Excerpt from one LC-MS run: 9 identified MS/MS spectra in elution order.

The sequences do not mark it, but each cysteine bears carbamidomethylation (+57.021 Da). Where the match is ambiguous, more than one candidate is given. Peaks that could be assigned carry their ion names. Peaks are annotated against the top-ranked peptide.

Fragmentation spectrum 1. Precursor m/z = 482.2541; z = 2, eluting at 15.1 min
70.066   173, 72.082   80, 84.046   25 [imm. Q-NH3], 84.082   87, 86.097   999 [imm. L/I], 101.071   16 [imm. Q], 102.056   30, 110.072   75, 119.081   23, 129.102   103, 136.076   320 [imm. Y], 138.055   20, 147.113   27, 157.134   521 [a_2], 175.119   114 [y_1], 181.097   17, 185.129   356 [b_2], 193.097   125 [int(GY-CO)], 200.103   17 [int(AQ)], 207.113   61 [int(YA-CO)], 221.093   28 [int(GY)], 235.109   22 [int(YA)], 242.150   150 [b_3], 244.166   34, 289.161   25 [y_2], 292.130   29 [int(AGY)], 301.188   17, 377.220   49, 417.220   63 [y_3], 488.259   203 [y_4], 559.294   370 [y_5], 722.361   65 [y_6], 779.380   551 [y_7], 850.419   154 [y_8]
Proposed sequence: LAGYAAQNR [high, 99%]

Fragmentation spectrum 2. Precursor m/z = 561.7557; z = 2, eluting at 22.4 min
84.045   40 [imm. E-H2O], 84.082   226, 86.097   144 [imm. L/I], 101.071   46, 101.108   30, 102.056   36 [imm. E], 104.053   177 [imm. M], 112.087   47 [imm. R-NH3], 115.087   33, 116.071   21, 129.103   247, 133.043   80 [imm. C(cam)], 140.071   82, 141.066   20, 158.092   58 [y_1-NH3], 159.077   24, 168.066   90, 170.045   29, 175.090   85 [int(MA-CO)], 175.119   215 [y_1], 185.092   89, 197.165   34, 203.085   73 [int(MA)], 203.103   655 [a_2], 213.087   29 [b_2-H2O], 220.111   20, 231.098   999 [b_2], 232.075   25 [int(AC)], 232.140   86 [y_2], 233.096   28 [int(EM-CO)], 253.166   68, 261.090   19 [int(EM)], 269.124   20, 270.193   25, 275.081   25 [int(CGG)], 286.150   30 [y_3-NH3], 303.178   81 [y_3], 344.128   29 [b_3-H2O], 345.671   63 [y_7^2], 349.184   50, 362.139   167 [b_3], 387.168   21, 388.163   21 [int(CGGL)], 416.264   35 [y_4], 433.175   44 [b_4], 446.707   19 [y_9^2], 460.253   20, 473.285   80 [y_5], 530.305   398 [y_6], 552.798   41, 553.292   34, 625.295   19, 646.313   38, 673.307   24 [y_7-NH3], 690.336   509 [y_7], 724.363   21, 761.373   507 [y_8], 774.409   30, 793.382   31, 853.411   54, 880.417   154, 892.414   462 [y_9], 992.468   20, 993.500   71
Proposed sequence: TEMACGGLAGR [high, 99%]
Likely interfering peptide: IREVFESSR (2+, m/z 561.80): b_2 at 270.193, y_3 at 349.184, y_5 at 625.295, y_6 at 724.363, y_7 at 853.411

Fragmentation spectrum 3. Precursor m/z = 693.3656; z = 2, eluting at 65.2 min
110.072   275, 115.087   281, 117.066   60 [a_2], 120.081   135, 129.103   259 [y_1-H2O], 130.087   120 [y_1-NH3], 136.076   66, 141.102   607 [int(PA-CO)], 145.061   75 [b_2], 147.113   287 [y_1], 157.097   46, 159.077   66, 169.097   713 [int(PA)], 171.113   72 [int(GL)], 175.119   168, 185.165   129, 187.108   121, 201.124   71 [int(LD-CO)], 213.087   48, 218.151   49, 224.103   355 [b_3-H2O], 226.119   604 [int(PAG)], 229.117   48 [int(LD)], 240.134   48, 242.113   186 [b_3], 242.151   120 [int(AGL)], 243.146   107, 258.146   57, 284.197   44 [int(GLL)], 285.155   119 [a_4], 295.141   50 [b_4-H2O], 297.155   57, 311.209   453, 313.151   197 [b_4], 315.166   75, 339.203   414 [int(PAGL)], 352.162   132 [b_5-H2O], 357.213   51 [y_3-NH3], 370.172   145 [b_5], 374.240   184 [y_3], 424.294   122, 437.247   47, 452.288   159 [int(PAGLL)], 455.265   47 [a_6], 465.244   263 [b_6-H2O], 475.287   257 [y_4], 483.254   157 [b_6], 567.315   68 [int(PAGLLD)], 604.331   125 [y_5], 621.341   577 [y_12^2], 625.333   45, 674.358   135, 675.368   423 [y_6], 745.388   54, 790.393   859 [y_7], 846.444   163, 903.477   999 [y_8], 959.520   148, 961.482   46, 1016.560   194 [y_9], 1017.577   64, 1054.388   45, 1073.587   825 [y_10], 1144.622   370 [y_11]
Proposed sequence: GSPAGLLDAETNLK [high, 99%]

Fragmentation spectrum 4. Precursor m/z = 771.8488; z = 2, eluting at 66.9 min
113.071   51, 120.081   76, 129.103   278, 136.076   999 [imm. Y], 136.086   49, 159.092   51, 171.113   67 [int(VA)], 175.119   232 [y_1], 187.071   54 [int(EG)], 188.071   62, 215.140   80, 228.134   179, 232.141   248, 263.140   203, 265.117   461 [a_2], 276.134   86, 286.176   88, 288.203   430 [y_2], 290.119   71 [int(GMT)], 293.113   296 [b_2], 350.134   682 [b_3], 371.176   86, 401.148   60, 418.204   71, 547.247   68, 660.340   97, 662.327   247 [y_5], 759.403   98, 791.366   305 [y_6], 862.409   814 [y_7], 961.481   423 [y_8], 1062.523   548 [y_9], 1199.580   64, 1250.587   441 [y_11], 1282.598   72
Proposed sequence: YEGMTVAEMQDLR [high, 99%]

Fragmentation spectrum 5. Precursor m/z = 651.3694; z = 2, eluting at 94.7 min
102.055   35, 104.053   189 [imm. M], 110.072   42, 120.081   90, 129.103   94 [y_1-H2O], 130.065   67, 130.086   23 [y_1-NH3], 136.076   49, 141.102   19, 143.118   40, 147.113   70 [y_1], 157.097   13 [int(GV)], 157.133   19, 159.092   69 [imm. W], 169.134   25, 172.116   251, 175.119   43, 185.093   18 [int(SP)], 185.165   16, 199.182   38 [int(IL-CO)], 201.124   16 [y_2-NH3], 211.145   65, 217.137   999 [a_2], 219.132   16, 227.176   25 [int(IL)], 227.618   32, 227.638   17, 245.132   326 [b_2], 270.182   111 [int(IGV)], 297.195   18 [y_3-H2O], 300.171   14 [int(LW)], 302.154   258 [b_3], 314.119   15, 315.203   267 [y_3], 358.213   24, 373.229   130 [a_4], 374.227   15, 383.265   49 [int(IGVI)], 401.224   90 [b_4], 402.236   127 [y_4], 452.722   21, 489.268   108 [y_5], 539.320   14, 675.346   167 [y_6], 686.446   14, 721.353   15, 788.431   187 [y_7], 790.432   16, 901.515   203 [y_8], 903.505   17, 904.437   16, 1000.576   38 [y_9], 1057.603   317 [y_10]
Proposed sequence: MIGVILWSSPAK [high, 99%]

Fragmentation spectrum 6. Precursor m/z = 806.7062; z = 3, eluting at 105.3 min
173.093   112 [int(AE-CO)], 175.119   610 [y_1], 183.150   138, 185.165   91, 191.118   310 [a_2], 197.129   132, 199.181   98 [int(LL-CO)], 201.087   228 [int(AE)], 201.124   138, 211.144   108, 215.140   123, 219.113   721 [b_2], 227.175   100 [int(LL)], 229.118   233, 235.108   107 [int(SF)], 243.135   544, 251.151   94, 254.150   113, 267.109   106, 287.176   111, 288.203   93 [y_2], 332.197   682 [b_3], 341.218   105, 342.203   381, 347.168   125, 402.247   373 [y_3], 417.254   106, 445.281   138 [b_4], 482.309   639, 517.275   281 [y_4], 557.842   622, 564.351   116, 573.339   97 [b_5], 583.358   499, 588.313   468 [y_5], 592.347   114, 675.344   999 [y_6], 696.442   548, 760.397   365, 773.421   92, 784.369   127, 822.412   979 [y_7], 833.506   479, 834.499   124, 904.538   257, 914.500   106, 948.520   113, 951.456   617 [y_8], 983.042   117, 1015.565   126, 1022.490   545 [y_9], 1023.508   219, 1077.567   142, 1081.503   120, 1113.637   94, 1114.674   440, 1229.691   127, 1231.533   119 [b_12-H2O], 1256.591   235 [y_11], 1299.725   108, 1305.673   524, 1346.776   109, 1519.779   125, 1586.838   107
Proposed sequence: AFLLQGGDCAESFAEFSADNIR [high, 99%]
Likely interfering peptide: LEVIHGDALEIDPLAHLTPPIR (3+, m/z 807.12): b_2 at 243.135, b_3 at 342.203, y_4 at 482.309, y_5 at 583.358, b_5 at 592.347, y_6 at 696.442, y_8 at 904.538, b_9 at 948.520, y_10 at 1114.674, b_12 at 1305.673, b_15 at 1586.838

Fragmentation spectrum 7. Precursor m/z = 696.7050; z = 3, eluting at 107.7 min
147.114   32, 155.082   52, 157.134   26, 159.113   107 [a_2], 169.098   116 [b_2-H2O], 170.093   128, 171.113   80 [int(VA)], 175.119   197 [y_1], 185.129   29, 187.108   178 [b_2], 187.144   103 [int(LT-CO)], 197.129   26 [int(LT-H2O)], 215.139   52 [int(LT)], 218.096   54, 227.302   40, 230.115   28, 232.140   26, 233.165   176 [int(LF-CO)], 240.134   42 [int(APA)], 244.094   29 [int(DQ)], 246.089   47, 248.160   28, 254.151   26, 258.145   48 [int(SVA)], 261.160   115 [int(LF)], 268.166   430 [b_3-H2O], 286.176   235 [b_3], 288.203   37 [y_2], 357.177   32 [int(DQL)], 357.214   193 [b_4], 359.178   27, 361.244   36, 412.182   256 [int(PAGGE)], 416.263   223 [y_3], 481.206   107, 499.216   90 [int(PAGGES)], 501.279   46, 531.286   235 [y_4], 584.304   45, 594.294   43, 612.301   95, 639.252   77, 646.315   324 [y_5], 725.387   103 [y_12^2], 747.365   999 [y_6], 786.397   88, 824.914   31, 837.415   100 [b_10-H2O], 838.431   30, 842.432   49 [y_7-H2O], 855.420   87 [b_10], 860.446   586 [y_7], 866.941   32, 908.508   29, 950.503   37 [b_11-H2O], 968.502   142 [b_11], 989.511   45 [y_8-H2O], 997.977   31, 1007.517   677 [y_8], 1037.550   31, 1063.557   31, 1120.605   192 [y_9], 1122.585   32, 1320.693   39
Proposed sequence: VSVAPAGGESLLFLTDDQLR [high, 99%]

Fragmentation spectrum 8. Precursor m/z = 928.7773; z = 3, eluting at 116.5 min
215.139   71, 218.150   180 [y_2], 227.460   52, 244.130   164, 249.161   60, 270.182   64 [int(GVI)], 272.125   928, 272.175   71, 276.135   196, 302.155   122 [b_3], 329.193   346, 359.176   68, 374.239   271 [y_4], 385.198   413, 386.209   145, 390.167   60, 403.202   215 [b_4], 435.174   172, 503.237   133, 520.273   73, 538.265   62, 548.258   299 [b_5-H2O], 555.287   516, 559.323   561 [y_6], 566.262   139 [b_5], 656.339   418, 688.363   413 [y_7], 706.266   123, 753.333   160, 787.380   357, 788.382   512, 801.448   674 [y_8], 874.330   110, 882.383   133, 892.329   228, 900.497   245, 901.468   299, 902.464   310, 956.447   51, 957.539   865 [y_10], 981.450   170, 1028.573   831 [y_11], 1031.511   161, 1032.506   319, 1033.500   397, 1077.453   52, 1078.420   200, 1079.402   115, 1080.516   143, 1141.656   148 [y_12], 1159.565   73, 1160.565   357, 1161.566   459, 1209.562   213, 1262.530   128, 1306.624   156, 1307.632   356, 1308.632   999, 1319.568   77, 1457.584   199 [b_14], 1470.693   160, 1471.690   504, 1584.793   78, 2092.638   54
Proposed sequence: GMITYPDGASYDGEWIAGVIEGQGVAK [high, 99%]
Likely interfering peptide: DGVLYFQMIMTPEGPR (2+, m/z 927.45): b_3 at 272.125, y_3 at 329.193, y_5 at 555.287, y_6 at 656.339, y_7 at 787.380, y_10 at 1159.565, y_11 at 1306.624

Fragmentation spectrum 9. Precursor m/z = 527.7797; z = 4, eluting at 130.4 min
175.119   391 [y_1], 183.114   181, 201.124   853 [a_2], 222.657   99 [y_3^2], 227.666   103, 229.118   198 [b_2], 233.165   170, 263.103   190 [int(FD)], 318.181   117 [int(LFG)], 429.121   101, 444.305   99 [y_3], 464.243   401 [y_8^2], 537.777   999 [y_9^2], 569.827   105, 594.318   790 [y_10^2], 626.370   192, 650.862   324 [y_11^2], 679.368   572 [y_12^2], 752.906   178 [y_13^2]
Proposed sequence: EVFDLFGILFSGHSDLRR [high, 99%]

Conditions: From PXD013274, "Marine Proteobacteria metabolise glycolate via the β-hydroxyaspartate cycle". The biological source of the sample is Paracoccus denitrificans PD1222. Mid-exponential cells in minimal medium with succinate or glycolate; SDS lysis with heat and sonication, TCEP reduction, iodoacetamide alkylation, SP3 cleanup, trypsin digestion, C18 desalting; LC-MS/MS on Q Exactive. Sample conditions: strain: PD1222; material: cells; time: mid-exponential phase; extract: SDS lysate, tryptic peptides (SP3). The enzyme used for digestion was trypsin. Instrument = Q Exactive.